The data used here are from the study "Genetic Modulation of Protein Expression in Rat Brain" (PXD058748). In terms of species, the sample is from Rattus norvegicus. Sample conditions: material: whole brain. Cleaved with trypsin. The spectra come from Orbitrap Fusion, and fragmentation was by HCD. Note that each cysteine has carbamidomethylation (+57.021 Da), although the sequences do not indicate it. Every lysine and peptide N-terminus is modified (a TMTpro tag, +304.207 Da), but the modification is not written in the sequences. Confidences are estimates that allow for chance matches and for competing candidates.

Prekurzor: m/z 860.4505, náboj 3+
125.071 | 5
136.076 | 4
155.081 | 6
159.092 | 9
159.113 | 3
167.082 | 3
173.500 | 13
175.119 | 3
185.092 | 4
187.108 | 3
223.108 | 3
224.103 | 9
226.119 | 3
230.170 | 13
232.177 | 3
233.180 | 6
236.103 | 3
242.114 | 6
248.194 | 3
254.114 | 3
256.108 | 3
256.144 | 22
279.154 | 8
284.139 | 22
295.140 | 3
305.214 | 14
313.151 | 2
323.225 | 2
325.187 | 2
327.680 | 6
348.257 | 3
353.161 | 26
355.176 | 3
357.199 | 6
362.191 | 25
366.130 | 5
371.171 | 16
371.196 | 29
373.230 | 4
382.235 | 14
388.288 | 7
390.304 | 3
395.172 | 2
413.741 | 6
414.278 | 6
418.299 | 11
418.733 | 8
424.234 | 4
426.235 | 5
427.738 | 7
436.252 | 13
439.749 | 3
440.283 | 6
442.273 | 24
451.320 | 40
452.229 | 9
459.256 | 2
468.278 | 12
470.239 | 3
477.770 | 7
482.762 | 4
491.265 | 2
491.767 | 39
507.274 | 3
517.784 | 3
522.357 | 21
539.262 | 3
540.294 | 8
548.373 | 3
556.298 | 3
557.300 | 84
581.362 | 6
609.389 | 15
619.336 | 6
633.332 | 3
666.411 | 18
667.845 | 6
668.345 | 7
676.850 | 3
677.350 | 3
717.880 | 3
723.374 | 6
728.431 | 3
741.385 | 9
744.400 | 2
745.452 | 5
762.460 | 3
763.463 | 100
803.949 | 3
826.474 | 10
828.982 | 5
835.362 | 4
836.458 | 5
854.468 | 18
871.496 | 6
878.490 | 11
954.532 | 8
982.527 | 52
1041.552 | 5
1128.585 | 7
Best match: HDPSLQPWSVSYDPGSAK
Confidence: 0.99
Modified residues: only the fixed ones
Calculated monoisotopic mass: 2578.3313 Da
Organism: Rattus norvegicus
Order not fixed by the main ion series: none
Annotation: 451.320 = y1 +K | 522.357 = y2 +A | 609.389 = y3 +S | 666.411 = y4 +G | 763.463 = y5 +P | 382.235 = y5(2+) | 878.490 = y6 +D | 439.749 = y6(2+) | 1041.552 = y7 +Y | 1128.585 = y8 +S | 442.273 = b1 +H | 557.300 = b2 +D | 279.154 = b2(2+) | 327.680 = b3(2+) +P | 741.385 = b4 +S | 371.196 = b4(2+) | 854.468 = b5 +L | 427.738 = b5(2+) | 982.527 = b6 +Q | 491.767 = b6(2+) | 540.294 = b7(2+) +P | 633.332 = b8(2+) +W | 676.850 = b9(2+) +S | 745.452 = y5-H2O | 373.230 = y5-H2O(2+) | 723.374 = b4-H2O | 362.191 = b4-H2O(2+) | 836.458 = b5-H2O | 418.733 = b5-H2O(2+) | 482.762 = b6-H2O(2+) | 667.845 = b9-H2O(2+) | 414.278 = a1 | 826.474 = a5 | 954.532 = a6 | 155.081 = internal-PG | 159.113 = internal-SV-CO | 167.082 = internal-PS-H2O | 185.092 = internal-PS | 187.108 = internal-SV | 224.103 = internal-PGS-H2O | 226.119 = internal-QP | 242.114 = internal-PGS | 256.144 = internal-PW-CO | 284.139 = internal-PW | 313.151 = internal-PGSA | 353.161 = internal-PWS-H2O | 366.130 = internal-SYD | 371.171 = internal-PWS | 426.235 = internal-PSLQ | 470.239 = internal-PWSV | 136.076 = Y immonium | 159.092 = W immonium | 305.214 = tag ion | 668.345 = b9-H2O(2+) M+1 | 677.350 = b9(2+) M+1